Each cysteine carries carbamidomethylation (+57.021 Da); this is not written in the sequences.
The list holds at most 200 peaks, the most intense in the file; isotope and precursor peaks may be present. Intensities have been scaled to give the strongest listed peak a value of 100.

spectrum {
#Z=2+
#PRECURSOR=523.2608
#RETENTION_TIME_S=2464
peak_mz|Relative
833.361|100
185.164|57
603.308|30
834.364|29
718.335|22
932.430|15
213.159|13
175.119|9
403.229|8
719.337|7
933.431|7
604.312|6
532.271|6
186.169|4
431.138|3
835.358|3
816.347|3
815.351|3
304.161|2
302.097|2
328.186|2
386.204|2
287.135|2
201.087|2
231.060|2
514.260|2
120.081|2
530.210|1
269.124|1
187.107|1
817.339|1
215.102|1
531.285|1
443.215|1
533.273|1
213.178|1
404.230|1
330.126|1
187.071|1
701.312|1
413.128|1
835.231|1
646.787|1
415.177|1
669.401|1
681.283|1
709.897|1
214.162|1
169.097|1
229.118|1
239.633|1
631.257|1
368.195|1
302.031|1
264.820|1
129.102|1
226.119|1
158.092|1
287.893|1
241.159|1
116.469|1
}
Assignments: 175.12 y1, 304.16 y2, 403.23 y3, 532.27 y4, 603.31 y5, 718.34 y6, 833.36 y7, 932.43 y8, 213.16 b2, 328.19 b3, 443.22 b4, 158.09 y1-NH3, 287.14 y2-NH3, 386.20 y3-NH3, 701.31 y6-NH3, 815.35 y7-H2O, 185.16 a2, 514.26 parent-H2O²⁺, 187.07 int(DA), 187.11 int(VD-CO), 201.09 int(AE), 215.10 int(VD), 229.12 int(EV), 231.06 int(DD), 302.10 int(DDA), 330.13 int(VDD), 431.14 int(DDAE), 186.17 a2 iso1, 214.16 b2 iso1, 404.23 y3 iso1, 533.27 y4 iso1, 604.31 y5 iso1, 719.34 y6 iso1, 834.36 y7 iso1, 933.43 y8 iso1
Peptide call: LVDDAEVER (confidence 0.99)
Modified residues: none
Molecular formula: C43H72N12O18
Theoretical neutral mass: 1044.5088 Da
Precursor error: -1.6 ppm
Share of listed intensity explained: 94%
Backbone bonds with an ion: 8 of 8
Source protein: bMERB domain-containing protein 1 (BMERB1, Q96MC5)
Position in protein: 130-138
Neutral mass: 1044.507 Da
Residues the ladder does not order: none

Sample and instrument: The analysed material came from Homo sapiens. Fragmentation type: HCD.